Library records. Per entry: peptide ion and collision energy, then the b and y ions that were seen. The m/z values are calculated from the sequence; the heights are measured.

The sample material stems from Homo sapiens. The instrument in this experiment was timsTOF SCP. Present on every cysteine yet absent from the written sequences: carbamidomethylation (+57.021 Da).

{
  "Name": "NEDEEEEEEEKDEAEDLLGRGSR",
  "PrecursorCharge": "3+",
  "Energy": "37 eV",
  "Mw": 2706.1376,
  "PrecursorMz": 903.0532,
  "mz": [488.162, 537.289, 659.323, 723.371, 787.892, 916.935, 981.456, 1045.977, 1110.499, 1232.533],
  "rel": [3496, 9019, 7671, 5952, 3865, 10000, 4602, 5093, 6934, 5889],
  "annotation": ["b4", "y10^2+", "y12^2+", "y13^2+", "y14^2+", "y16^2+", "y17^2+", "y18^2+", "y19^2+", "y21^2+"]
}

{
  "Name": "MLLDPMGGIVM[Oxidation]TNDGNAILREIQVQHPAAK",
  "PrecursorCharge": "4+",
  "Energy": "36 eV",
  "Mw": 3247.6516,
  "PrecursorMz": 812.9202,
  "mz": [358.216, 386.240, 473.243, 523.299, 570.296, 651.357, 695.402, 701.336, 750.426, 751.944, 758.358, 815.379, 844.484, 872.995, 878.484, 928.463, 930.508, 987.529, 1027.531, 1038.053, 1111.571],
  "rel": [4797, 6421, 9673, 6016, 5366, 9512, 7153, 4634, 6992, 4473, 5854, 5771, 5205, 7319, 1951, 6504, 4390, 10000, 7886, 8701, 9512],
  "annotation": ["b3", "y4", "b4", "y5", "b5", "y6", "y12^2+", "b6", "y7", "y13^2+", "b7", "b8", "y15^2+", "y16^2+", "y8", "b9", "y17^2+", "y18^2+", "b10", "y19^2+", "y20^2+"]
}

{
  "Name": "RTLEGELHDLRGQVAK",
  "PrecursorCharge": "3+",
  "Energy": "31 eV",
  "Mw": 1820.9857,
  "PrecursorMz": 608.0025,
  "mz": [317.218, 371.240, 386.245, 445.277, 500.283, 502.298, 512.288, 526.262, 568.830, 582.804, 633.352, 658.399, 660.855, 661.862, 686.347, 689.365, 753.395, 771.484, 799.431, 802.929, 833.450, 838.447, 886.510, 1023.569, 1051.517],
  "rel": [5986, 5874, 6396, 4419, 10000, 2908, 6396, 8315, 8486, 5522, 7617, 2617, 5698, 7964, 6685, 4651, 4360, 4768, 3953, 6685, 2035, 9707, 4651, 8545, 8896],
  "annotation": ["y3", "b3", "y7^2+", "y4", "b4", "y5", "y9^2+", "b9^2+", "y10^2+", "b10^2+", "y11^2+", "y6", "b11^2+", "y12^2+", "b6", "b12^2+", "b13^2+", "y7", "b7", "b14^2+", "y15^2+", "b15^2+", "y8", "y9", "b9"]
}